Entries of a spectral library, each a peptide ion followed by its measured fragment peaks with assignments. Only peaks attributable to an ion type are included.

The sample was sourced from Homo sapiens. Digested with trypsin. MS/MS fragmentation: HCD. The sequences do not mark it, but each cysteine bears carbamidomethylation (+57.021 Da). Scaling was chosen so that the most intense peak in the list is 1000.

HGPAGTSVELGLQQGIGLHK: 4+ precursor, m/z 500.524
590.268  1000 (b7-H2O)
624.383  905 (y6)
525.807  736 (y10(2+))
608.278  715 (b7)
454.277  686 (y4)
735.416  580 (y7-NH3)
582.349  543 (y11(2+))
836.388  504 (b9)
420.199  495 (b5)
863.476  478 (y8-NH3)
432.243  435 (y8-NH3(2+))
284.171  423 (y2)
503.236  407 (b6-H2O)
752.441  399 (y7)
637.865  375 (y12-H2O(2+))
880.502  369 (y8)
143.118  366 (int(LG-CO))
295.638  353 (b7-H2O(2+))
707.347  348 (b8)
110.072  320 (imm(H))
1050.607  317 (y10)
521.248  300 (b6)
363.177  298 (b4)
646.871  277 (y12(2+))
689.335  266 (b8-H2O)
159.113  239 (int(SV-CO))
266.161  226 (y2-H2O)
171.113  206 (int(LG))
818.378  205 (b9-H2O)
497.295  191 (y9(2+))
229.118  185 (int(VE))
567.362  175 (y5)
195.088  174 (b2)
440.753  174 (y8(2+))
147.113  168 (y1)
299.172  159 (int(GLQ))
517.294  131 (y10-NH3(2+))
345.171  129 (b4-H2O)
300.153  127 (int(ELG))
201.123  116 (int(VE-CO))
187.108  111 (int(SV))
845.465  103 (y17-H2O(2+))
129.102  103 (y1-H2O)
242.150  103 (int(LQ))
130.087  101 (y1-NH3)
Confidence: very strong, 99%

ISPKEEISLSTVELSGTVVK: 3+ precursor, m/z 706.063
832.479  1000 (y8)
201.124  675 (b2)
590.352  600 (y6)
703.436  557 (y7)
173.129  497 (y3(2+))
129.103  488 (y1-H2O)
884.473  414 (b8)
684.357  353 (b6)
931.548  320 (y9)
797.442  301 (b7)
866.464  289 (b8-H2O)
503.323  277 (y5)
147.113  264 (y1)
1119.630  206 (y11)
246.182  192 (y2)
1032.596  186 (y10)
229.119  140 (int(VE))
814.470  136 (y8-H2O)
597.328  123 (int(PKEEI))
130.087  120 (y1-NH3)
997.559  118 (b9)
533.793  101 (b10-H2O(2+))
1066.583  95 (b10-H2O)
226.155  94 (int(PK))
584.316  86 (b11-H2O(2+))
345.250  85 (y3)
1167.629  85 (b11-H2O)
Confidence: very strong, 99%

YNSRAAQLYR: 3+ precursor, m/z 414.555
136.077  1000 (imm(Y))
539.795  716 (y9(2+))
482.774  488 (y8(2+))
531.279  331 (y9-NH3(2+))
175.120  170 (y1)
338.184  75 (y2)
451.271  64 (y3)
721.400  63 (y6)
579.332  62 (y4)
Confidence: very strong, 99%

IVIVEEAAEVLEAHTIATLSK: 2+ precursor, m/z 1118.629
213.160  1000 (b2)
326.245  880 (b3)
1183.671  744 (y11)
1482.818  560 (y14)
1070.586  509 (y10)
1411.784  498 (y13)
1282.741  478 (y12)
1553.857  401 (y15)
941.544  374 (y9)
954.515  366 (b9)
754.435  357 (b7)
185.165  351 (a2)
870.505  334 (y8)
519.315  300 (y5)
1811.945  262 (y17)
425.313  254 (b4)
683.398  251 (b6)
234.145  250 (y2)
825.473  238 (b8)
554.355  221 (b5)
342.203  219 (int(IVE))
1053.585  211 (b10)
1682.903  204 (y16)
956.512  203 (y18(2+)+i)
1012.552  198 (y19(2+))
733.447  190 (y7)
448.278  180 (y4)
441.272  179 (int(VIVE))
129.103  176 (y1-H2O)
471.246  176 (int(IVEE))
147.113  161 (y1)
347.230  145 (y3)
201.124  141 (int(LS))
632.400  134 (y6)
956.008  124 (y18(2+))
1110.123  123 (parent-NH3(2+))
358.160  123 (int(VEE))
229.118  121 (int(VE))
Confidence: very strong, 99%

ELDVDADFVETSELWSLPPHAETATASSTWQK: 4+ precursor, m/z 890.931
806.397  1000 (y15(2+))
159.093  254 (imm(W))
999.494  223 (y18(2+))
906.453  134 (y17(2+))
709.341  104 (y13(2+))
863.440  102 (y16(2+)+i)
215.140  89 (a2)
862.940  88 (y16(2+))
340.153  84 (b3-H2O)
905.391  81 (b8)
1004.466  70 (b9)
1514.739  65 (y14)
643.295  63 (b6)
797.889  59 (y15-NH3(2+))
439.222  58 (b4-H2O)
1133.515  58 (b10)
1056.035  57 (y19(2+))
1280.619  56 (y12)
736.364  55 (y6)
757.868  52 (y14(2+))
797.394  49 (y15-H2O(2+))
554.248  48 (b5-H2O)
225.125  48 (b2-H2O)
358.162  47 (b3)
461.254  40 (y3)
275.173  39 (y2)
1450.629  39 (b13)
258.145  36 (y2-NH3)
1417.679  35 (y13)
302.100  35 (int(DAD))
532.254  35 (y10-NH3(2+))
217.083  34 (int(SE))
243.136  34 (b2)
1209.582  34 (y11)
449.170  34 (int(DADF))
1080.536  33 (y10)
120.082  33 (imm(F))
257.161  32 (y2-H2O)
1432.623  28 (b13-H2O)
625.288  27 (b6-H2O)
572.261  27 (b5)
887.386  26 (b8-H2O)
649.335  25 (y5)
457.231  25 (b4)
740.316  25 (b7-H2O)
Confidence: very strong, 99%